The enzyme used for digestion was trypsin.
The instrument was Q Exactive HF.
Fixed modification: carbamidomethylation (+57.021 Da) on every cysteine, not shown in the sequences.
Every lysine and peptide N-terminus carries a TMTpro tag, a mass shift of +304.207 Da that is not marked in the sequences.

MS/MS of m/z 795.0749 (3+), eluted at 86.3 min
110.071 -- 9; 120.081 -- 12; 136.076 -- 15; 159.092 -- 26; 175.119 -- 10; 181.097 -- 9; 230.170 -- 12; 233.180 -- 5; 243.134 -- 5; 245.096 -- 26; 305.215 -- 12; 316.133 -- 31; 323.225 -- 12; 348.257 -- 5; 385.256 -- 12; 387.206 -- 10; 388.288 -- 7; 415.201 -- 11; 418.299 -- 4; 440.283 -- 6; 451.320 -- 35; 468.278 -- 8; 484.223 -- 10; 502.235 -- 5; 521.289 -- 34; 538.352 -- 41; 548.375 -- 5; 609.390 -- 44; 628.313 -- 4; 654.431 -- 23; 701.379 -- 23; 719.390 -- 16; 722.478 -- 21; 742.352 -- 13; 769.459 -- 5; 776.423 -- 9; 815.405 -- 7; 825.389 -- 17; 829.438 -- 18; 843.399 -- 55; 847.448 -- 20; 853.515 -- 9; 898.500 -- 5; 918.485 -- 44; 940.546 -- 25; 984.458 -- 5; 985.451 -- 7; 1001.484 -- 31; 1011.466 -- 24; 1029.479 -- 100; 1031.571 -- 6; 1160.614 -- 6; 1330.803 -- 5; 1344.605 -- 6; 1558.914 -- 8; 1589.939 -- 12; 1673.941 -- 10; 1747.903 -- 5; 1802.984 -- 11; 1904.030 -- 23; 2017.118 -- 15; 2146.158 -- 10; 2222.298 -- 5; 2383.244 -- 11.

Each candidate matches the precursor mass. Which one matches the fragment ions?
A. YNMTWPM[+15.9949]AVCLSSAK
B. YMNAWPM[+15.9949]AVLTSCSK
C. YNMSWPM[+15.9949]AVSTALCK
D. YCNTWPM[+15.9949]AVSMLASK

YCNTWPM[+15.9949]AVSMLASK, labeled D.

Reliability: 0.99
Peaks accounted for:
451.320 y1
538.352 y2
609.390 y3
722.478 y4
853.515 y5
940.546 y6
468.278 b1
628.313 b2
742.352 b3
843.399 b4
1029.479 b5
1344.605 b8
825.389 b4-H2O
1011.466 b5-H2O
440.283 a1
815.405 a4
1001.484 a5
245.096 PM[+15.9949] internal
316.133 PM[+15.9949]A internal
415.201 PM[+15.9949]AV internal
502.235 PM[+15.9949]AVS internal
136.076 immonium Y
159.092 immonium W
305.215 tag ion